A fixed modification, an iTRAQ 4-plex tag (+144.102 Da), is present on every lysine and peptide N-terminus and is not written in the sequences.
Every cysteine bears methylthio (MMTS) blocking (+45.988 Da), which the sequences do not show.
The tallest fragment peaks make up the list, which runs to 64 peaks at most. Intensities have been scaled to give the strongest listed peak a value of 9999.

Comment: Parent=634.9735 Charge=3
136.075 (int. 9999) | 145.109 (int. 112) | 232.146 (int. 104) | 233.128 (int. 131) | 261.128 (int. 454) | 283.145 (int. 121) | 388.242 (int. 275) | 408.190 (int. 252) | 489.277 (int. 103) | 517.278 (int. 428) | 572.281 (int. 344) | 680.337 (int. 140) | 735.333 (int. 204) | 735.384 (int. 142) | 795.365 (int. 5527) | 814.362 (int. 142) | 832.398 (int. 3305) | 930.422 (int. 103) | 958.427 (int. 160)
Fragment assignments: immonium Y 136.08, cleaved tag 145.11, y3-NH3 408.19, a4 489.28, b4 517.28, y4 572.28, b5 680.34, b6 795.37, y6 832.40, b7 958.43
Best match: SVGEYDYLPYFYSR
Estimated confidence: secure, 99%
Modified residues: only the fixed ones
Theoretical neutral mass: 1901.8958 Da
Explained intensity: 92%
Bonds covered: 6 of 13
Precursor neutral mass: 1901.899 Da

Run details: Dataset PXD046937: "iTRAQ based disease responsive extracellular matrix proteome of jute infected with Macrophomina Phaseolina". The sample was prepared from Corchorus olitorius. Recorded for this sample: run type: fraction series; material: seedling extracellular matrix; extract: CaCl2-extracted cell wall proteins; itraq mix: uninfected control (114), Macrophomina phaseolina infected 24 h (115), 48 h (116), 96 h (117); fraction: SCX fraction 4. The protease here was trypsin. The instrument was TripleTOF 6600.